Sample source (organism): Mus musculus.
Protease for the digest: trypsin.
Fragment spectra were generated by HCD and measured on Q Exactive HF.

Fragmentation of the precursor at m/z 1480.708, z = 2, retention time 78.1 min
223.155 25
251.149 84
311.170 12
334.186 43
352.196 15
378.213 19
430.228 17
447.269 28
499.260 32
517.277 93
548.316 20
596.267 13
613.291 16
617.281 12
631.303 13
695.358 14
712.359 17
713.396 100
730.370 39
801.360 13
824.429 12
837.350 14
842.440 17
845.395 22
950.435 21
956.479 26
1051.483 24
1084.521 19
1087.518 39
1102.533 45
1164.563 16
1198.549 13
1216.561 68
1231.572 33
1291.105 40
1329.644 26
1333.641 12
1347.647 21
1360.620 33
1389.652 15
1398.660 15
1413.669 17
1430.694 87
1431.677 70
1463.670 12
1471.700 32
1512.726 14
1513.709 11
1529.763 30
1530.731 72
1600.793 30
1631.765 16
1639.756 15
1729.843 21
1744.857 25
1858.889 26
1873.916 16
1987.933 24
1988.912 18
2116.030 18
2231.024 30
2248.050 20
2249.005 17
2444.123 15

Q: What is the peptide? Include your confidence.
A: {"LSQTSNVDKEEEAVTIEMNEPVHLTF": "99%"}

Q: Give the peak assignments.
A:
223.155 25 HL-CO internal
251.149 84 HL internal
311.170 12 b3-H2O
334.186 43 PVH internal
352.196 15 HLT internal
378.213 19 unassigned
430.228 17 b4
447.269 28 PVHL internal
499.260 32 unassigned
517.277 93 y4
548.316 20 PVHLT internal
596.267 13 unassigned
613.291 16 b6-H2O
617.281 12 unassigned
631.303 13 b6
695.358 14 unassigned
712.359 17 b7-H2O
713.396 100 y6
730.370 39 b7
801.360 13 unassigned
824.429 12 y7-H2O
837.350 14 unassigned
842.440 17 y7
845.395 22 b8
950.435 21 unassigned
956.479 26 y8
1051.483 24 b19-NH3++
1084.521 19 b10-H2O
1087.518 39 y9
1102.533 45 b10
1164.563 16 unassigned
1198.549 13 y10-H2O
1216.561 68 y10
1231.572 33 b11
1291.105 40 b23++
1329.644 26 y11
1333.641 12 unassigned
1347.647 21 b24++
1360.620 33 b12
1389.652 15 b25-NH3++
1398.660 15 unassigned
1413.669 17 unassigned
1430.694 87 y12
1431.677 70 b13
1463.670 12 unassigned
1471.700 32 prec-H2O++
1512.726 14 b14-H2O
1513.709 11 b14-NH3
1529.763 30 y13
1530.731 72 b14
1600.793 30 y14
1631.765 16 b15
1639.756 15 unassigned
1729.843 21 y15
1744.857 25 b16
1858.889 26 y16
1873.916 16 b17
1987.933 24 y17
1988.912 18 unassigned
2116.030 18 y18
2231.024 30 y19
2248.050 20 b20
2249.005 17 unassigned
2444.123 15 b22

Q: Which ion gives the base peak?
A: The peak at m/z 713.396 belongs to y6, i.e. the last 6 residues (PVHLTF), charge 1+.